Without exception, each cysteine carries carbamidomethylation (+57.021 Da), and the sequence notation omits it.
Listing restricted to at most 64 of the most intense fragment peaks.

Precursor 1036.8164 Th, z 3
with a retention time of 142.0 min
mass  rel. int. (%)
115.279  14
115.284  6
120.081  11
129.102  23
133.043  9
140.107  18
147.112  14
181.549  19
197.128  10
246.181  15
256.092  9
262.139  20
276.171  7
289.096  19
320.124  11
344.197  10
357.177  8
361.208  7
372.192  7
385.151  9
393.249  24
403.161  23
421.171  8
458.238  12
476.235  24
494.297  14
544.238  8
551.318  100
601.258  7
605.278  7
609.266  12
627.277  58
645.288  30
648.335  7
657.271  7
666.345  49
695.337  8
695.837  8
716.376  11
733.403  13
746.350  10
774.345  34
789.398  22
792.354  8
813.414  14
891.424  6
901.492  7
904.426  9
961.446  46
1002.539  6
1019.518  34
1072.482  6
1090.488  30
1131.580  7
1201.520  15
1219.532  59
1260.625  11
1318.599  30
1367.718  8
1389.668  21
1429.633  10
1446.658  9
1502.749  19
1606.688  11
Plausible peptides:
1) KFPVFNPATEEELCQVEEGDK(prop)EDVDK	fairly high, 90%
Modifications: propionylation on K21
Molecular formula: C135H206N32O50S
Error: -0.2 ppm
Intensity explained: 53%
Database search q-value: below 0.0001
Organism: Homo sapiens
Measured neutral mass: 3107.427 Da
Order not shown by the fragments: K1-F2, P3-N6, P7-A8
Peak identities: y(10) 1219.532; y(8) 961.446; y(9) 1090.488; y(11) 1318.599; y(4) 476.235; y(1)-H2O 129.102; int ELC 403.161; y(6) 789.398; b(12) 1389.668; y(2) 262.139; int CQ 289.096; b(13) 1502.749; y(10)-H2O 1201.520; y(1) 147.112; b(6) 733.403; int PVFN 458.238; y(13) 1606.688; imm(F) 120.081; b(6)-NH3 716.376; b(11) 1260.625; y(12)-NH3 1429.633; int FPV 344.197; int PV 197.128; y(7) 904.426; int ELC-H2O 385.151; imm(C(cam)) 133.043; y(12) 1446.658; int QVE 357.177; b(12)²⁺ iso1 695.837; b(12)²⁺ 695.337; y(3) 361.208; b(10) 1131.580; y(5) 605.278; y(10)-H2O²⁺ 601.258; b(2) 276.171; b(8) 901.492; int PATEEE 657.271; y(9)-H2O 1072.482; b(9) 1002.539

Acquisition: Species listed for the study: Escherichia coli and Homo sapiens. The sample: strain: A549; material: cells; treatment: 4% formaldehyde fixation; dose: 1 mM labeling reagent; time: 30 min labeling; medium: Ham's F-12K with 10% FBS. Digest: trypsin. Acquisition: HCD on Orbitrap Eclipse.